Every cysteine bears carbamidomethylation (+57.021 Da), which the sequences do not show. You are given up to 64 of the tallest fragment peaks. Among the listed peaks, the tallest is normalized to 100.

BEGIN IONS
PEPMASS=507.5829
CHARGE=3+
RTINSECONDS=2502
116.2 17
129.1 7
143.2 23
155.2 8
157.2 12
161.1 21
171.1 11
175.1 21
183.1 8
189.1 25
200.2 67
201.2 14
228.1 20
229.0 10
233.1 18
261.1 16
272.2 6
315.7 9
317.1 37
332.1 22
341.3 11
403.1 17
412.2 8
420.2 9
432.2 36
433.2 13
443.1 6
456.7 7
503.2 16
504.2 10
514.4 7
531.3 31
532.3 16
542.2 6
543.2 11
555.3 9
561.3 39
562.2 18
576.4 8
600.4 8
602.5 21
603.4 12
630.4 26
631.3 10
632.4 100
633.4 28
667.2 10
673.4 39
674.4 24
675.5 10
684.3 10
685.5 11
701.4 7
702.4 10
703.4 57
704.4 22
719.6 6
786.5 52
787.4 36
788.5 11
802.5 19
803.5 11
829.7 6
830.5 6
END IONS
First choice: STPYAAQVAAEDAAR
Estimated confidence: 0.99
Monoisotopic mass: 1519.7267 Da | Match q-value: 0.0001 | Source protein: Small ribosomal subunit protein uS11 (rpsK, A9W4R7) | Position in protein: 58-72 | Organism: Methylorubrum extorquens | Neutral mass: 1519.727 Da | Residues the ladder does not order: S1-T2, P3-Q7, D12-A14
Fragment matches: y6 at 632.4, y7 at 703.4, y5 at 561.3, y3 or y6²⁺ at 317.1, y4 at 432.2, y6+i at 633.4, b2 at 189.1, y7+i at 704.4, y1 at 175.1, a2 at 161.1, y2-H2O at 228.1, y8 at 802.5, y5+i at 562.2, y4+i at 433.2, y8+i at 803.5, b2-H2O at 171.1, y13²⁺ at 667.2, y9-H2O²⁺ at 456.7, b7-H2O at 701.4

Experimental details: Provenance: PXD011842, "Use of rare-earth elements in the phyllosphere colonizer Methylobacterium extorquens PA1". The sample is from Methylorubrum extorquens PA1. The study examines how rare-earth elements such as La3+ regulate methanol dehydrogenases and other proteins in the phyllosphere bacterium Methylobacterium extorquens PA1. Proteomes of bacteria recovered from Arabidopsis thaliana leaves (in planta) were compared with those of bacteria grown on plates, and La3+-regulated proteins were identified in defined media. The sample: strain: PA1; material: bacterial cells. Digestion protease: trypsin. Spectra were recorded on Orbitrap Fusion using HCD fragmentation. Low-resolution MS/MS; allow 0.5 m/z on fragment masses.